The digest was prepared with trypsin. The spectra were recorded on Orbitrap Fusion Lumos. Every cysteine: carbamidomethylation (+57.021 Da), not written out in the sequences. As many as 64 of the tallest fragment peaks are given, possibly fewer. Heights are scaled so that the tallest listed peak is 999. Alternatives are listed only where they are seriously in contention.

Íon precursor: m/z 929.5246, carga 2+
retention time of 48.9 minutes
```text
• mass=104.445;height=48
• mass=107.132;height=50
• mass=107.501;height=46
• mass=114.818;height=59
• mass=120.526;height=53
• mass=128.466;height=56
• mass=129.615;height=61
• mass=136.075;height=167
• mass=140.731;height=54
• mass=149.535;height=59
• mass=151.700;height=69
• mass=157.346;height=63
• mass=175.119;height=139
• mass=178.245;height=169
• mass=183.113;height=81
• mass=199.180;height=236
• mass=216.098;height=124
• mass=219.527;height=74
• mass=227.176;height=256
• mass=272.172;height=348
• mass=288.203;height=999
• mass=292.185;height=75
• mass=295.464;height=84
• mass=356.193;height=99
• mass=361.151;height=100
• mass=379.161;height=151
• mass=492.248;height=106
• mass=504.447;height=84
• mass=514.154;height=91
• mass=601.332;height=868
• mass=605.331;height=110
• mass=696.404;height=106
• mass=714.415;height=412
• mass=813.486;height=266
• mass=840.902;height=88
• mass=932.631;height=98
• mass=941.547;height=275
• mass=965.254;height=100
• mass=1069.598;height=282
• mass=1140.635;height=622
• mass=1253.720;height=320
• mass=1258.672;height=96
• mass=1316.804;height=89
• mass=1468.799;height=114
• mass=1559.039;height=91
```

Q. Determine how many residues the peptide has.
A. Length: 16 residues.

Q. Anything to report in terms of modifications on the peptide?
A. The answer is no.

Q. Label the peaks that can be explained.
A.
- 136.075: imm Y
- 175.119: y1+
- 199.180: a2+
- 216.098: SQ internal
- 227.176: b2+
- 288.203: y2+
- 356.193: QQV internal
- 361.151: YSQ-H2O internal
- 379.161: YSQ internal
- 492.248: IYSQ internal
- 601.332: y5+
- 605.331: b5+
- 696.404: y6-H2O+
- 714.415: y6+
- 813.486: y7+
- 941.547: y8+
- 1069.598: y9+
- 1140.635: y10+
- 1253.720: y11+
- 1468.799: y13+

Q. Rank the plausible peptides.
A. IIYSQLAQQVLPTDLR
Est. probability: 0.99

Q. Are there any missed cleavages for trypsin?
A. None present.

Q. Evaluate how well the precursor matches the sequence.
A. m/z (calc) = 929.5253; error = -0.7 ppm.